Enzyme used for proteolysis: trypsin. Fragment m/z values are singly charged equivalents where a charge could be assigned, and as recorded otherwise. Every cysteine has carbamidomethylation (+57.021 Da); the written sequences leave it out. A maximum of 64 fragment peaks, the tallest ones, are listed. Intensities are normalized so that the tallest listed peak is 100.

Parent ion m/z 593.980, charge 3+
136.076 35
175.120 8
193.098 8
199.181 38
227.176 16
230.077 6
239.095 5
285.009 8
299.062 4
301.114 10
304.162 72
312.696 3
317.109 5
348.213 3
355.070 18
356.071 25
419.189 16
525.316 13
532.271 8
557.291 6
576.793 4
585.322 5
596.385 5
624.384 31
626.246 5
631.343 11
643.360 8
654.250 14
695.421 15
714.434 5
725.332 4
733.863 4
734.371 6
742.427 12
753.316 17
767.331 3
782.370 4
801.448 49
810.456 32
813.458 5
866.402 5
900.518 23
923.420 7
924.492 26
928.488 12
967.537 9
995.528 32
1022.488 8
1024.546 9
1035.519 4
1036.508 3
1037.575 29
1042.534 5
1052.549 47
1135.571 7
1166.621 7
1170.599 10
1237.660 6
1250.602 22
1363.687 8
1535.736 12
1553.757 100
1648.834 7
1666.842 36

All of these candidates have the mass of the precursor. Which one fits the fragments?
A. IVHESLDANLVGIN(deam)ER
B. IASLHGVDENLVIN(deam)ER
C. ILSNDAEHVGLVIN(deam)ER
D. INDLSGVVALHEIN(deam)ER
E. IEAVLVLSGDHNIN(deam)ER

Answer: C

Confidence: secure, 99%
Labelled peaks: 175.120 [y1] | 199.181 [a2] | 227.176 [b2] | 230.077 [int ND] | 301.114 [int NDA] | 304.162 [y2] | 317.109 [int SND] | 419.189 [y3] | 532.271 [y4] | 631.343 [y5] | 733.863 [y13^2+] | 734.371 [y13^2+ isotope] | 801.448 [y7] | 900.518 [y8] | 1036.508 [b10] | 1037.575 [y9] | 1166.621 [y10] | 1237.660 [y11] | 1535.736 [y14-H2O] | 1553.757 [y14] | 1648.834 [y15-H2O] | 1666.842 [y15]